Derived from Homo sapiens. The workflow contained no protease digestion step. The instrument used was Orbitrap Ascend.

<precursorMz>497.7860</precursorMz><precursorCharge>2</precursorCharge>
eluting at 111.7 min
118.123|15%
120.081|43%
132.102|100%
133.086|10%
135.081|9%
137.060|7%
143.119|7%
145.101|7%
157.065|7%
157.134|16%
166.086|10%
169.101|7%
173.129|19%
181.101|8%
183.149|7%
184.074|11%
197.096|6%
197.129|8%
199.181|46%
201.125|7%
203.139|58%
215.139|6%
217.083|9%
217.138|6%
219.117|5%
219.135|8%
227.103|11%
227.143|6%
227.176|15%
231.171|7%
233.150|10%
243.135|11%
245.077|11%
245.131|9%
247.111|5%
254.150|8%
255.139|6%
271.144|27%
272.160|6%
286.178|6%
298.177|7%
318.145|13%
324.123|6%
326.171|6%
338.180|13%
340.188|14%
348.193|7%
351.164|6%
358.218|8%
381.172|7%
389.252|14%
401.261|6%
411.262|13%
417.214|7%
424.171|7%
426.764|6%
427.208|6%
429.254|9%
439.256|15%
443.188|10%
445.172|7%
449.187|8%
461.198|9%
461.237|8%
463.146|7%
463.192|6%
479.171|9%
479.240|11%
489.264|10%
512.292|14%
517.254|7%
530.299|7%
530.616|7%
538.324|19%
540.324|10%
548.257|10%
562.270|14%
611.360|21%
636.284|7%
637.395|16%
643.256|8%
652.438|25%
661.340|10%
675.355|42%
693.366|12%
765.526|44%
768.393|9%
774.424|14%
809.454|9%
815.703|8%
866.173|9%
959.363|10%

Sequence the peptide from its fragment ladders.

The precursor ion (m/z 497.7860, charge 2+) has a neutral mass of 993.557 Da.

y ladder from the C-terminus, baseline water + proton = 19.018:
y1 132.102: +113.084 = L/I
y2 203.139: +71.037 = A
y(n) 768.393: +565.254 = unidentified residues
Last y ion to MH+: 226.17 = perhaps L/I + L/I

b ions read from the N-terminal end; the starting point is a proton (1.007):
b2 227.176: +226.169 = perhaps L/I + L/I
b3 358.218: +131.042 = M
b4 429.254: +71.036 = A
b6 693.366: +264.112 = maybe T + Y; order not shown
The last b ion falls 283.19 short of MH+ minus water, which corresponds to unidentified residues

Given the precursor mass, the b ion at 693.366 and the y ion at 203.139 break bonds that are 99.07 apart: V

Sequence with mass gaps: <226.169>MA<264.112>VAL. Mass does not tell L from I, so L stands for either.

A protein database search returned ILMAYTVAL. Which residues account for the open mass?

226.169 = IL (calculated 226.168)
264.112 = YT (calculated 264.111)
Calculated mass 993.557 Da; observed 993.557 Da.

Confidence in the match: secure
Fragment ions: y1 132.102, y2 203.139, a2 199.181, b6-H2O 675.355, b2 227.176, b7-H2O 774.424, b6 693.366, b4 429.254, y7 768.393, b3 358.218, int(TVA-H2O) 254.150, int(TVA) 272.160, a4 401.261